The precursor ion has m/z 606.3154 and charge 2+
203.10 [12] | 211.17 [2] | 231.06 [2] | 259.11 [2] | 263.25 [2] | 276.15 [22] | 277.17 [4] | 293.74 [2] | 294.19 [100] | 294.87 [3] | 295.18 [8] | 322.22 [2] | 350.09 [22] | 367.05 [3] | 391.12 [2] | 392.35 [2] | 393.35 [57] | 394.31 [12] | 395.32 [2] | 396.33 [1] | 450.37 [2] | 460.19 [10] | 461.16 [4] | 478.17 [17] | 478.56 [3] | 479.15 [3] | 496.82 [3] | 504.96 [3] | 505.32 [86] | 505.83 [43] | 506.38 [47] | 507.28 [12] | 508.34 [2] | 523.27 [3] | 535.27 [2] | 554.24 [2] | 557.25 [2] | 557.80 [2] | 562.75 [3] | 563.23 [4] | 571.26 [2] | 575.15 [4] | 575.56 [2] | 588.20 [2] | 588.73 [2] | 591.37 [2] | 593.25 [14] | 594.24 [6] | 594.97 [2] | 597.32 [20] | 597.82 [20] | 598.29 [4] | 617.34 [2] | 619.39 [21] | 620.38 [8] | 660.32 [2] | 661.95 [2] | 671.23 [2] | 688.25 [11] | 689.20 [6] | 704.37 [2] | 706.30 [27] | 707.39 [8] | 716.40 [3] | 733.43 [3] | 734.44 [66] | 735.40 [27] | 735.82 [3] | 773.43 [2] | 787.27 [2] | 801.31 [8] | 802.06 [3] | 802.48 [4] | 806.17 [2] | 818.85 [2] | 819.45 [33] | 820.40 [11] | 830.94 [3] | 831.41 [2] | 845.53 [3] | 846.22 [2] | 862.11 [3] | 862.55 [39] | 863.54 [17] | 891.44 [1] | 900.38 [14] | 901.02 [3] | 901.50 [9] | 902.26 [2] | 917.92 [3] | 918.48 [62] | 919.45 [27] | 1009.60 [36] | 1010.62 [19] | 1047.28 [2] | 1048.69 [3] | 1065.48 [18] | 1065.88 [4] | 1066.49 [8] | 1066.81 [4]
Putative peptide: SDFQDILVFK 99%
Molecular formula: C57H86N12O17
Mass error: -5.9 ppm
Share of listed intensity explained: 80%
Cleavages seen: 8 of 9
Taxon: Prymnesium parvum
Observed mass: 1210.616 Da
Explained peaks:
ion	m/z
y2	294.19
y3	393.35
y4	506.38
y5	619.39
y6	734.44
y7	862.55
y8	1009.60
y8++	505.32
b2	203.10
b3	350.09
b4	478.17
b5	593.25
b6	706.30
b7	819.45
b8	918.48
b9	1065.48
y2-H2O	276.15
y6-H2O	716.40
y7-NH3	845.53
b4-H2O	460.19
b5-H2O	575.15
b6-H2O	688.25
b7-H2O	801.31
b8-H2O	900.38
a3	322.22
precursor-H2O++	597.32
y3 isotope	394.31
y4 isotope	507.28
b5 isotope	594.24
y5 isotope	620.38
b6 isotope	707.39
y6 isotope	735.40
b7 isotope	820.40
y7 isotope	863.54
b8 isotope	919.45
y8 isotope	1010.62

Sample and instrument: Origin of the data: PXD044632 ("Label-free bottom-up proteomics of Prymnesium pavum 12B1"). The sample under study is from Prymnesium parvum. Sample conditions: strain: 12B1; material: lyophilized cell pellet; extract: tryptic peptides (urea/SDS lysate). Proteins were subjected to digestion with trypsin. Which instrument and fragmentation? Orbitrap Fusion and CID. Fragment m/z values are accurate only to about 0.5.